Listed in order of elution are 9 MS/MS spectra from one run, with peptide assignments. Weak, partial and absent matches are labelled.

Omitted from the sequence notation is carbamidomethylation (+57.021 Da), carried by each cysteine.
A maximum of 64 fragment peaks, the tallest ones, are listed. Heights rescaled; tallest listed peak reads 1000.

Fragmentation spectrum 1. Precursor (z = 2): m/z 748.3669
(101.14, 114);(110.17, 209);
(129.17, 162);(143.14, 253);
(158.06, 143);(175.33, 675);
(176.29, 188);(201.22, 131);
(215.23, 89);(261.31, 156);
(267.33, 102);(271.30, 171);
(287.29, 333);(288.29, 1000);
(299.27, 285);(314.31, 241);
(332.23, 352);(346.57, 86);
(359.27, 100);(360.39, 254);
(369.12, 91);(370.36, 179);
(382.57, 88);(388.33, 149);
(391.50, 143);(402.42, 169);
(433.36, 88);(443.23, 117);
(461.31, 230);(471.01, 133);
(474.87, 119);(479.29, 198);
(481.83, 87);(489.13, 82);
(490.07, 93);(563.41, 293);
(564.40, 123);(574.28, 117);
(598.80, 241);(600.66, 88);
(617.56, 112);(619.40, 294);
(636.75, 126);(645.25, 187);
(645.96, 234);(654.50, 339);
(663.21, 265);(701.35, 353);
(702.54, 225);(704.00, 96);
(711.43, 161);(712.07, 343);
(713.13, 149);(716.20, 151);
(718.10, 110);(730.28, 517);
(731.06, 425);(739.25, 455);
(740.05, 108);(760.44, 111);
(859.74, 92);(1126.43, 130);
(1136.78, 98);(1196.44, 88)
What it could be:
1. GIQAHEVDNEVQR at M+1	99%
Peak assignments:
imm. H	110.17
a2	143.14
y1	175.33
a3	271.30
b3	299.27
b4	370.36
y3	402.42
a5	479.29
y9^2	563.41
b6-NH3	619.40
y5	645.25
precursor-H2O^2	739.25
y6	760.44
y7	859.74

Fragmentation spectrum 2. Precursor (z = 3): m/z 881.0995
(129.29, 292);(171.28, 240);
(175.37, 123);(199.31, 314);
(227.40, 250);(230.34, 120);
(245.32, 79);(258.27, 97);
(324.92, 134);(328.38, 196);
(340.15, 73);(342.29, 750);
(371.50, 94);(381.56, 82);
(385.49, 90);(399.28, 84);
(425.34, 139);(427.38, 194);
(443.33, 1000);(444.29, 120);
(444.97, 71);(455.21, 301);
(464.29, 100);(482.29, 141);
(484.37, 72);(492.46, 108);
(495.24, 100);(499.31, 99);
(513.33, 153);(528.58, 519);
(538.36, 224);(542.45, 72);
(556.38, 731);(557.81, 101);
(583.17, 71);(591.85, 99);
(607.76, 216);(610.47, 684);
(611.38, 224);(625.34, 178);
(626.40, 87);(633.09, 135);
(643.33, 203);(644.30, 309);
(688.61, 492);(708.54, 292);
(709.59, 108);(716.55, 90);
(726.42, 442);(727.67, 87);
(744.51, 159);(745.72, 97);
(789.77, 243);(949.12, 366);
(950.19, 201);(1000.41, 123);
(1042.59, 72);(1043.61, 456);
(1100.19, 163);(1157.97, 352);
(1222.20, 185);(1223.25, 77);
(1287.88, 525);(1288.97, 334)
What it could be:
1. TPEDISTPPEGTKPCLQTPVTSER at M+1	80%
Peak assignments:
a2	171.28
y1	175.37
b2	199.31
b3	328.38
b4-H2O	425.34
b4	443.33
b4 isotope	444.29
y4	492.46
b5-H2O	538.36
b5	556.38
b6-H2O	625.34
b6-H2O isotope	626.40
b6	643.33
y6	688.61
y12^2	708.54
a7	716.55
b7	744.51
y7	789.77
y17^2	949.12
y11	1287.88
y11 isotope	1288.97

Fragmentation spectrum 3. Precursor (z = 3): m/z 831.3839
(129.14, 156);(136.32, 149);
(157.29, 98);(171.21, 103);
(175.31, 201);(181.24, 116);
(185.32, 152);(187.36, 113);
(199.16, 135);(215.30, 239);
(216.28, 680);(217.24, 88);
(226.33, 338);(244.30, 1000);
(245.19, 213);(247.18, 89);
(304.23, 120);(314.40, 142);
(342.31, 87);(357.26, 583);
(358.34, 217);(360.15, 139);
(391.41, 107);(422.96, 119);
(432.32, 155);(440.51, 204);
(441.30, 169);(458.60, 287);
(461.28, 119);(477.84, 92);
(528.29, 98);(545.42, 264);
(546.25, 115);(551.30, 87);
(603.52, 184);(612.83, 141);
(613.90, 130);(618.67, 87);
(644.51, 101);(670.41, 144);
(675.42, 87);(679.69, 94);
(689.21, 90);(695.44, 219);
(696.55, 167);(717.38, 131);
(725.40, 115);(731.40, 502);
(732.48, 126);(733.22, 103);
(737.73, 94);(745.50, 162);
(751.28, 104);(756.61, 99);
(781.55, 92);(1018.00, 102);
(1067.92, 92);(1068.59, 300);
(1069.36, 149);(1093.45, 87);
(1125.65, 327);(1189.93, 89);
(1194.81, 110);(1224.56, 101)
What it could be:
1. NELTYQM[Oxidation]EQDHN[Deamidated]LQSVLQER	60%
2. NELTYQM[Oxidation]EQDHNLQ[Deamidated]SVLQER	35%
The doubt is over which residue is modified.
Peak assignments for the first candidate:
imm. Y	136.32
y1-H2O	157.29
y1	175.31
a2	216.28
b2-H2O	226.33
b2	244.30
y2	304.23
b3	357.26
y3	432.32
y4-NH3	528.29
y4	545.42
y4 isotope	546.25
y10^2	612.83
y5	644.51
y11^2	670.41
y6	731.40
y6 isotope	732.48
y16^2	1018.00
y17^2	1068.59
y19^2	1189.93
y10	1224.56

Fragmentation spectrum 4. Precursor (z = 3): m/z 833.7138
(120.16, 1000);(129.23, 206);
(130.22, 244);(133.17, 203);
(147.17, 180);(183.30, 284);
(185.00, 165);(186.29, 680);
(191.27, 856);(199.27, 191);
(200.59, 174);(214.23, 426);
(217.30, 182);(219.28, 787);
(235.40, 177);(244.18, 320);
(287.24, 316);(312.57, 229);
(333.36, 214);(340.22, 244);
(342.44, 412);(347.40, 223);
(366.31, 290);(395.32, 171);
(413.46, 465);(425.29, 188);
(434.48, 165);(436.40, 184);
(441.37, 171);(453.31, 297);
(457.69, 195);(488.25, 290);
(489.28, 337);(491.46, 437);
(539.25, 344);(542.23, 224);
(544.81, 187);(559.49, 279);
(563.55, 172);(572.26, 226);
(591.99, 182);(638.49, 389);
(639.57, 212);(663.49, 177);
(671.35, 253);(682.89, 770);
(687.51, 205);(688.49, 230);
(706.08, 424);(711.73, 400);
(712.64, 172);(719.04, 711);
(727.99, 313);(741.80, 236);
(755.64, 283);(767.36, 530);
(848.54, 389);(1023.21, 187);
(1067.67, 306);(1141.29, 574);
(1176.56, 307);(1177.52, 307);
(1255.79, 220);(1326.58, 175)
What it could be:
1. FAFSPLSEEDEEDEQKEPMLK at M+1	55%
Peak assignments:
imm. F	120.16
y1	147.17
a2	191.27
b2	219.28
b3	366.31
a4	425.29
b4	453.31
y4	488.25
y9^2	559.49
b6	663.49
y11^2	688.49
y18^3	711.73

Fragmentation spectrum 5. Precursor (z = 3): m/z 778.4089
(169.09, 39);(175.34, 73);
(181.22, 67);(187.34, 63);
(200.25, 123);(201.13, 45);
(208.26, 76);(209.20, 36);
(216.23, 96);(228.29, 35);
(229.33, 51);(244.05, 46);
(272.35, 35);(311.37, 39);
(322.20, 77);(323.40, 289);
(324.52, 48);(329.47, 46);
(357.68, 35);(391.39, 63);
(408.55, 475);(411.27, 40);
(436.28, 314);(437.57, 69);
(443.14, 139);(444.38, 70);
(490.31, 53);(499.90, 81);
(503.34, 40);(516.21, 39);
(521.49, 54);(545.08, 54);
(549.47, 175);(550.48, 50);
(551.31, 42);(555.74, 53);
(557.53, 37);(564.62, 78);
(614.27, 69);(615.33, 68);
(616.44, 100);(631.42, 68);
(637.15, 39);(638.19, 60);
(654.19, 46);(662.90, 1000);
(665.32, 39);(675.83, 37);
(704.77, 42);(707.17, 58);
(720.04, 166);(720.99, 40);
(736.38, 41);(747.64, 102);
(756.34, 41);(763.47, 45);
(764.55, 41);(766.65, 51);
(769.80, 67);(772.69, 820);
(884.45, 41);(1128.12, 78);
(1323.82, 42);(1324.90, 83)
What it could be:
1. QPNIISQLDPVN[Deamidated]EHMLNTIR	75%
2. QPNIISQLDPVNEHMLNTIR at M+1	10%
A deamidated peptide is hard to tell from a heavier isotope of the unmodified one.
Peak assignments for the first candidate:
y1	175.34
b2-H2O	208.26
b3-NH3	323.40
y7^2	443.14
b5-NH3	549.47
b5-NH3 isotope	550.48
y5	616.44
y11^2	662.90
y6	747.64
precursor-H2O^3	772.69
y11	1324.90

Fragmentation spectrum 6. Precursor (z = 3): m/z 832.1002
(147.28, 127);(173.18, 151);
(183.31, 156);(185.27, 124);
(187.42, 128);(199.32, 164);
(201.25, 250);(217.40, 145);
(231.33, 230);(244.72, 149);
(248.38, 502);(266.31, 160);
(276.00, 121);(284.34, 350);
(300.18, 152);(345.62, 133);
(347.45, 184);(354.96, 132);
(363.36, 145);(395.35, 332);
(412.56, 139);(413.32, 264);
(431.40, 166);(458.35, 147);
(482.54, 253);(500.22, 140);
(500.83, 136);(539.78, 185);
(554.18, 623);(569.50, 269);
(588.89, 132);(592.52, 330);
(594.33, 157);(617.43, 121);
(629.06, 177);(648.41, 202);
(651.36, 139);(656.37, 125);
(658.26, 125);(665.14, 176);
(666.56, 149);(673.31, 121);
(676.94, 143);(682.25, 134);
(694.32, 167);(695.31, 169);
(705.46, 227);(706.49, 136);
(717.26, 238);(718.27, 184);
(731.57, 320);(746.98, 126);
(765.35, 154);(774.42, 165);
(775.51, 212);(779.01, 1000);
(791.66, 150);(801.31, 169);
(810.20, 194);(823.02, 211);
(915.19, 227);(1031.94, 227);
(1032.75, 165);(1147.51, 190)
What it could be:
1. EATESFASDPILYRPVAVALDTK at M+1	75%
Peak assignments:
y1	147.28
a2	173.18
b2	201.25
y2	248.38
y3	363.36
y4-H2O	458.35
b5-H2O	500.22
y12^2	673.31
y7	717.26
y20^3	731.57
y21^3	765.35
y17^2	915.19
y19^2	1031.94
y21^2	1147.51

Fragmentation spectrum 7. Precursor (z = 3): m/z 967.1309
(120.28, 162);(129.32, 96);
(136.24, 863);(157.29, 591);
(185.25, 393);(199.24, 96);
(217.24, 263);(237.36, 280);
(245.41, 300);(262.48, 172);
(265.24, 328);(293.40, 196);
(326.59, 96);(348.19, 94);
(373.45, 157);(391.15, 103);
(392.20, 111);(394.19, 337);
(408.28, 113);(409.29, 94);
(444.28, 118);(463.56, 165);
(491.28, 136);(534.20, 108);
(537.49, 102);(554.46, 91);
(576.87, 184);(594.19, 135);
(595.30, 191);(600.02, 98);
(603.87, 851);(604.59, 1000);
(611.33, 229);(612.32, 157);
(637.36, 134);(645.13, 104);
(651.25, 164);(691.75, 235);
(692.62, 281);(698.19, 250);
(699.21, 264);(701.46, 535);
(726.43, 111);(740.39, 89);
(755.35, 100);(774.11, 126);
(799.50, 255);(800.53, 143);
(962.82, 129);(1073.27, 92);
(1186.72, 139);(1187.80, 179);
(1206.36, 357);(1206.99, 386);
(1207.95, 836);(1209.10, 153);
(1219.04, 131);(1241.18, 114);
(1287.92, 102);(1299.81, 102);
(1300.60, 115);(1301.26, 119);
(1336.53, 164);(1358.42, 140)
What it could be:
1. AIYDIERPDLITYEPFYTSGYEDK at M+1	85%
Peak assignments:
imm. F	120.28
imm. Y	136.24
a2	157.29
b2	185.25
y2	262.48
b3	348.19
y3	391.15
b9^2	537.49
y4	554.46
y10^2	603.87
y5	611.33
y6	698.19
y7	799.50
b10	1186.72
y10	1206.36
y20^2	1219.04
b11	1299.81

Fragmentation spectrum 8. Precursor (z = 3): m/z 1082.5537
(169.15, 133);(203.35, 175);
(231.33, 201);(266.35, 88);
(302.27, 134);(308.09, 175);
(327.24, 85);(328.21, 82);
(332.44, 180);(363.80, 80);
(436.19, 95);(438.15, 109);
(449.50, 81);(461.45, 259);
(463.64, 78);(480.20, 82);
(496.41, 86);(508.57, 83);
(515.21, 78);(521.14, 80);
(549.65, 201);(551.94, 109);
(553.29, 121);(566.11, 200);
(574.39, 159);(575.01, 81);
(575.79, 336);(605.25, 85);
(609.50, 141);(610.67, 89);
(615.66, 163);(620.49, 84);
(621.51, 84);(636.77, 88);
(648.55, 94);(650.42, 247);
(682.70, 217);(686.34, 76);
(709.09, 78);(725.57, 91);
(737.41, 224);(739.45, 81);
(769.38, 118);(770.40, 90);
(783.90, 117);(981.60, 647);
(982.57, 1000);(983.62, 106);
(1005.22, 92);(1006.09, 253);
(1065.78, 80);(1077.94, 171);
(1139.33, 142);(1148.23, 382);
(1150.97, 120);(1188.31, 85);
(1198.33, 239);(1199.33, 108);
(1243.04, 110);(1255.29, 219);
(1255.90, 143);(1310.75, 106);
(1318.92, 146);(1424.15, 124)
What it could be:
1. VMAPPLQITPQTATVAFDN[Deamidated]VHFEYIEGQK	50%
2. VMAPPLQITPQ[Deamidated]TATVAFDNVHFEYIEGQK	20%
3. VMAPPLQITPQTATVAFDNVHFEYIEGQK at M+1	15%
Peak assignments for the first candidate:
a2	203.35
b2	231.33
b3	302.27
y3	332.44
y4	461.45
b5	496.41
y5	574.39
y9^2	575.79
b6	609.50
b14^2	725.57
y6 or b7	737.41
y26^3	982.57
y27^3	1006.09
y20-H2O^2	1139.33
y20^2	1148.23
y22^2 or b23^2	1255.29

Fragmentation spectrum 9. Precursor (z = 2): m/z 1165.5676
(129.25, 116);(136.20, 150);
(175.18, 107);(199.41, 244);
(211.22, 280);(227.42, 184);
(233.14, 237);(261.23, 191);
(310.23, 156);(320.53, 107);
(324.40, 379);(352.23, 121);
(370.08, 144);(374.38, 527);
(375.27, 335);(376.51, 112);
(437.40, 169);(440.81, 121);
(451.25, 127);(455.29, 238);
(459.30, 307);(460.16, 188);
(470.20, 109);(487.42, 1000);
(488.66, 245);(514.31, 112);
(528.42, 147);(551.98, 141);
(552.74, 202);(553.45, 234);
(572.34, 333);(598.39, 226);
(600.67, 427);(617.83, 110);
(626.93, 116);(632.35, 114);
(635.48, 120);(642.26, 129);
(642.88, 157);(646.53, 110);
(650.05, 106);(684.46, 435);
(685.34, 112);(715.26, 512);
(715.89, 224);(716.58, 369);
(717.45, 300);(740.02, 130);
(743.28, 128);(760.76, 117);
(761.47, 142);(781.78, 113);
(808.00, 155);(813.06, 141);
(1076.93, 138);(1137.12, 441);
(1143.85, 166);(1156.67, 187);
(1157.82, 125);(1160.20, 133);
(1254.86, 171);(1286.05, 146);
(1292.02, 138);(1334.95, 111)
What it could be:
1. YPLIIDPSGQ[Deamidated]ATEFIMNEYK	50%
2. YPLIIDPSGQATEFIMNEYK at M+1	40%
A deamidated peptide is hard to tell from a heavier isotope of the unmodified one.
Peak assignments for the first candidate:
y1-H2O	129.25
b2	261.23
y2	310.23
b3	374.38
b4	487.42
y4	553.45
b5	600.67
y5	684.46
y5 isotope	685.34
y12^2	716.58

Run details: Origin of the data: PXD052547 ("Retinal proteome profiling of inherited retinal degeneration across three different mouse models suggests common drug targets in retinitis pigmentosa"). This sample is of Mus musculus origin. The sample was digested using trypsin. Acquired on Orbitrap Fusion Lumos with HCD. MS2 resolution: low (0.5 m/z tolerance).